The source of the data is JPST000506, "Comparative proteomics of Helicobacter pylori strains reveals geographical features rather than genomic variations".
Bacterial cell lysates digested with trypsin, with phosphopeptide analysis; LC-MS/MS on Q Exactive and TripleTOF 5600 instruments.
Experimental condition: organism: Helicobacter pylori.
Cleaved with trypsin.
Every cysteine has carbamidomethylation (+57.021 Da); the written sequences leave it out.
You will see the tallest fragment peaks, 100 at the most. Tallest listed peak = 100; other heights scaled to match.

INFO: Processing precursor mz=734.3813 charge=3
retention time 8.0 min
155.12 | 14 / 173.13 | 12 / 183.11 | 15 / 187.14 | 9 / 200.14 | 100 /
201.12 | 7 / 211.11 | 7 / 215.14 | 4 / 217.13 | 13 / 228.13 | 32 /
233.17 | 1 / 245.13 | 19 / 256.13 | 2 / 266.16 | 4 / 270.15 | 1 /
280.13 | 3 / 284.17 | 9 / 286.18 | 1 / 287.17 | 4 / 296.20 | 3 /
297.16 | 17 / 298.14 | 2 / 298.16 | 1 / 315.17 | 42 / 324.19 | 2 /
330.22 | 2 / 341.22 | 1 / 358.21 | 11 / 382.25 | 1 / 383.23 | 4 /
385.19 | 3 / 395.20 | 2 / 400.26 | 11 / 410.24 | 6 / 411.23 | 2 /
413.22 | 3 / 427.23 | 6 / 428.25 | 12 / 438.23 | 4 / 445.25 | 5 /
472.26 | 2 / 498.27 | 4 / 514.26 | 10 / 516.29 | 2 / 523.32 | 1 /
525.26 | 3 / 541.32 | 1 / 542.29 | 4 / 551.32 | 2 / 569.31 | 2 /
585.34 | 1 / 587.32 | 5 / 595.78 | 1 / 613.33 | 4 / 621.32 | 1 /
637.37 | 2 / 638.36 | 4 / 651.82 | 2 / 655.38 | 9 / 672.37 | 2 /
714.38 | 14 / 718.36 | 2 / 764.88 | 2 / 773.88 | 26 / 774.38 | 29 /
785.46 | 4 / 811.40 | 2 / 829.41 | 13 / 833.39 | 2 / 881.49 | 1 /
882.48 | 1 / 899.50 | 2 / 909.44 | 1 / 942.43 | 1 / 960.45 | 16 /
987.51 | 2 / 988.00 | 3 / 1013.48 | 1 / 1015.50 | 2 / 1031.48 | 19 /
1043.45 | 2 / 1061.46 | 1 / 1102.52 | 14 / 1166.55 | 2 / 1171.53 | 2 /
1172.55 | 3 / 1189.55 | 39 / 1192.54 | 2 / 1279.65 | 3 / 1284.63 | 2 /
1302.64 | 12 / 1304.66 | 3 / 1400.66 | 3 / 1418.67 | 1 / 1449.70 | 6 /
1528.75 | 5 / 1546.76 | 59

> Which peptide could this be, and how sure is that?
NISLNIPFISAAMDTVTEHK
Probability correct: 0.99

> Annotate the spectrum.
mz,ion
200.14,a(2)
1546.76,y(14)
315.17,b(3)
1189.55,y(11)
228.13,b(2)
774.38,y(14)(2+) 13C
773.88,y(14)(2+)
1031.48,y(9)
245.13,internal PF
297.16,b(3)-H2O
960.45,y(8)
183.11,internal IS-H2O
1102.52,y(10)
714.38,y(6)
829.41,y(7)
217.13,internal PF-CO
428.25,b(4)
1302.64,y(12)
173.13,internal IS-CO
358.21,internal IPF
400.26,a(4)
514.26,y(4)
655.38,b(6)
284.17,y(2)
201.12,internal IS
211.11,b(2)-NH3
410.24,b(4)-H2O
1449.70,y(13)
445.25,internal PFIS
587.32,internal PFISAA
1528.75,y(14)-H2O
287.17,a(3)
638.36,b(6)-NH3
542.29,b(5)
613.33,y(5)
266.16,y(2)-H2O
988.00,y(18)(2+) 13C
413.22,y(3)
637.37,b(6)-H2O
395.20,y(3)-H2O
651.82,y(12)(2+)
899.50,b(8)
987.51,y(18)(2+)
1284.63,y(12)-H2O
472.26,internal NIPF
811.40,y(7)-H2O
764.88,y(14)-H2O(2+)
298.14,b(3)-NH3
1013.48,y(9)-H2O
341.22,internal LNI
881.49,b(8)-H2O
942.43,y(8)-H2O
298.16,y(5)-H2O(2+)

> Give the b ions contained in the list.
b2, b3, b4, b5, b6 and b8.

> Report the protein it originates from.
Inosine-5'-monophosphate dehydrogenase (guaB, A0A0J8GWL7, Helicobacter pylori), residues 36 to 55.

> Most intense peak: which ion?
The annotation at m/z 200.14 is a(2), which stands for the first 2 residues (NI), charge 1+, minus CO.